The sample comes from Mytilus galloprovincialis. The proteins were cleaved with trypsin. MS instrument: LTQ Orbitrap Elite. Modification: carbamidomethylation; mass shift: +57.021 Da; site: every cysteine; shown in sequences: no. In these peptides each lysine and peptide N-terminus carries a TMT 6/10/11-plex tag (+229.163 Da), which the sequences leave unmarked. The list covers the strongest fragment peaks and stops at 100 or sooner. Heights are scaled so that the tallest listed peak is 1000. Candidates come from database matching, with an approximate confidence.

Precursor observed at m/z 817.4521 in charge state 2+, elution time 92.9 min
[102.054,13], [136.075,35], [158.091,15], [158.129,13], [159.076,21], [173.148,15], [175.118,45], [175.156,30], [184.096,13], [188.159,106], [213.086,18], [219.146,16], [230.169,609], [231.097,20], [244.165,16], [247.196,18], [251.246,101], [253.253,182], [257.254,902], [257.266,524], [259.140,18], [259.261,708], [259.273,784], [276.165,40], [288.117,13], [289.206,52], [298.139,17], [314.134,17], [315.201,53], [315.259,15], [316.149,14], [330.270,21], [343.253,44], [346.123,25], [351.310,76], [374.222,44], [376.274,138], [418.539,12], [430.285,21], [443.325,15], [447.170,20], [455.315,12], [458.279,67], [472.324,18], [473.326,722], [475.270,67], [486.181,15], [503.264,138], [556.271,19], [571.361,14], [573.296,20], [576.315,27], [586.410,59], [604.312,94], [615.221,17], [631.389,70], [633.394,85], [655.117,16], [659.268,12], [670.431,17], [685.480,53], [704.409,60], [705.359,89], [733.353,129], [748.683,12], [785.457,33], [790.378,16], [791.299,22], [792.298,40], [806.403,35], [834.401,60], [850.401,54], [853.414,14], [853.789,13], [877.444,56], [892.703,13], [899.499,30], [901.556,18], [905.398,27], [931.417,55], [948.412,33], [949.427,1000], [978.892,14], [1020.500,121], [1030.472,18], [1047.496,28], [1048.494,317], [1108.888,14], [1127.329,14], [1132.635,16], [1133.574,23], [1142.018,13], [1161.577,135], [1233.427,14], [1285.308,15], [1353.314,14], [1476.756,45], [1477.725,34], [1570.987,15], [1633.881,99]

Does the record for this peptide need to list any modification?
No, none.

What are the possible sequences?
SGETETDVIPK [almost certain, 99%]

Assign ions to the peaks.
376.274 → y1 +K
473.326 → y2 +P
586.410 → y3 +I
685.480 → y4 +V
901.556 → y6 +TD
374.222 → b2 +SG
503.264 → b3 +E
604.312 → b4 +T
733.353 → b5 +E
834.401 → b6 +T
949.427 → b7 +D
1048.494 → b8 +V
1161.577 → b9 +I
455.315 → y2-H2O
931.417 → b7-H2O
289.206 → a1
475.270 → a3
576.315 → a4
705.359 → a5
806.403 → a6
1020.500 → a8
288.117 → int(GET)
298.139 → int(TDV-H2O)
316.149 → int(TDV)
346.123 → int(ETD)
447.170 → int(TETD)
102.054 → immonium E
230.169 → tag ion

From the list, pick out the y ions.
y1, y2, y3, y4 and y6.